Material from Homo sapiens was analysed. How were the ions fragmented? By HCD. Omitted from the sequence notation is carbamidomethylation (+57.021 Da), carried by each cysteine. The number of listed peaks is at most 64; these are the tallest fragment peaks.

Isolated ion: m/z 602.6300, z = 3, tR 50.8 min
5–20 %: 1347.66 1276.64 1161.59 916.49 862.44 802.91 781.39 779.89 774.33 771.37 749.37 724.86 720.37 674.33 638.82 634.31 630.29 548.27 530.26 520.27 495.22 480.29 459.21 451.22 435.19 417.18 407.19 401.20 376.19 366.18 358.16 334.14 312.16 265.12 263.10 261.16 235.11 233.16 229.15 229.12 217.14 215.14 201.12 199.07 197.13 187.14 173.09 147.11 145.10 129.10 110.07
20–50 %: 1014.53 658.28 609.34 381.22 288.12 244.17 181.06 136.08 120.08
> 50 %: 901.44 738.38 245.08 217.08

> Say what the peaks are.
{"110.07": "imm. H", "120.08": "imm. F", "129.10": "y1-H2O", "136.08": "imm. Y", "145.10": "internal-TA-CO", "147.11": "y1", "173.09": "internal-TA", "187.14": "internal-LT-CO", "197.13": "internal-LT-H2O", "201.12": "internal-EV-CO", "215.14": "internal-LT", "217.08": "a2", "229.12": "internal-EV", "233.16": "internal-FL-CO", "235.11": "internal-DF-CO", "244.17": "y2", "245.08": "b2", "261.16": "internal-FL", "263.10": "internal-DF", "288.12": "internal-TAD", "334.14": "internal-ADF", "358.16": "b3", "366.18": "internal-EVH", "376.19": "internal-DFL", "381.22": "y3", "401.20": "internal-LTAD", "435.19": "internal-TADF", "451.22": "y7++", "480.29": "y4", "495.22": "internal-EEVH", "609.34": "y5", "638.82": "y10++", "674.33": "y11++", "720.37": "y6-H2O", "724.86": "y12++", "738.38": "y6", "774.33": "b7-H2O", "781.39": "y13++", "901.44": "y7", "1014.53": "y8", "1161.59": "y9", "1347.66": "y11"}

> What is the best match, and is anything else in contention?
1) DELTADFLYEEVHPK: 0.90

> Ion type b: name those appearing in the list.
b2 and b3.

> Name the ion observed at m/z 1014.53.
The signal at m/z 1014.53 corresponds to y8, namely the last 8 residues (LYEEVHPK), charge 1+.

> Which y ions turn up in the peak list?
y1, y2, y3, y4, y5, y6, y7, y8, y9, y10, y11, y12 and y13.

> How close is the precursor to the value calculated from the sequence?
The deviation from the calculated m/z of 602.6246 is +9.0 ppm.